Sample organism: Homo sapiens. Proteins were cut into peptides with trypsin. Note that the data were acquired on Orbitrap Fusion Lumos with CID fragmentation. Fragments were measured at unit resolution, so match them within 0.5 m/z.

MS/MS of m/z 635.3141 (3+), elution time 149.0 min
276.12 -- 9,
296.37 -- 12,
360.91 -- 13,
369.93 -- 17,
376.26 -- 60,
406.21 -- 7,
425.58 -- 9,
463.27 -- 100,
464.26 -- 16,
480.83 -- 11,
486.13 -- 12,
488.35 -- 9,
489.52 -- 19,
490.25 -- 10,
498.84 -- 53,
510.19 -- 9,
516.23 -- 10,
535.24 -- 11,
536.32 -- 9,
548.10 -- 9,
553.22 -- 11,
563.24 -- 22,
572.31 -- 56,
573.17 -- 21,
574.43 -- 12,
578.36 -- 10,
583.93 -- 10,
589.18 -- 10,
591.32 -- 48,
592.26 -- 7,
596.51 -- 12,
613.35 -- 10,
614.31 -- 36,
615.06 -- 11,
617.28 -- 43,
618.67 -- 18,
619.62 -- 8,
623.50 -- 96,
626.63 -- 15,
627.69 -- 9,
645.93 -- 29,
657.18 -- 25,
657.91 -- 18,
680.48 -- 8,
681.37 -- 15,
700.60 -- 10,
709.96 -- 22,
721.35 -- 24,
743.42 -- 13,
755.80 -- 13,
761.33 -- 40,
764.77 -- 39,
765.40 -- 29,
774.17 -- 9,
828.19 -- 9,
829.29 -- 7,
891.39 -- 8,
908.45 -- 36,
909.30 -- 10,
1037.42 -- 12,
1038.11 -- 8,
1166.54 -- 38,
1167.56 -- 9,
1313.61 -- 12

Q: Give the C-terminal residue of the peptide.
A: The residue is lysine (K).

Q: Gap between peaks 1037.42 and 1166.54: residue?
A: Spacing 129.12 -> glutamate (E), residue mass 129.04.

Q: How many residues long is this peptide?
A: 13 residues in total.

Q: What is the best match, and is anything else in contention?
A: EDIQQFFEEFQSK[+229.1629]
How sure: 99%

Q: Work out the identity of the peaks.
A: 296.37 [y3^2], 369.93 [y4^2], 376.26 [y1], 463.27 [y2], 464.26 [y2+i], 486.13 [b4], 498.84 [y6^2], 510.19 [b8-H2O^2], 572.31 [y7^2], 583.93 [b9^2], 591.32 [y3], 592.26 [y3+i], 614.31 [b5], 645.93 [y8^2], 657.18 [b10^2], 709.96 [y9^2], 721.35 [b11^2 or y4-NH3], 755.80 [b12-H2O^2], 761.33 [b6], 764.77 [b12^2], 774.17 [y10^2], 891.39 [b7-NH3], 908.45 [b7], 909.30 [b7+i], 1037.42 [b8], 1166.54 [b9], 1167.56 [b9+i], 1313.61 [b10]

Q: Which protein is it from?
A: Putative E3 ubiquitin-protein ligase UBR7 (UBR7, Q8N806), residues 400 to 412.

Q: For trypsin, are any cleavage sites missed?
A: Count: 0.

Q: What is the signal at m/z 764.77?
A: The ion b12^2 gives the peak at m/z 764.77; it corresponds to the first 12 residues (EDIQQFFEEFQS), charge 2+.

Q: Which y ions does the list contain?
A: y1, y2, y3, y4, y6, y7, y8, y9 and y10.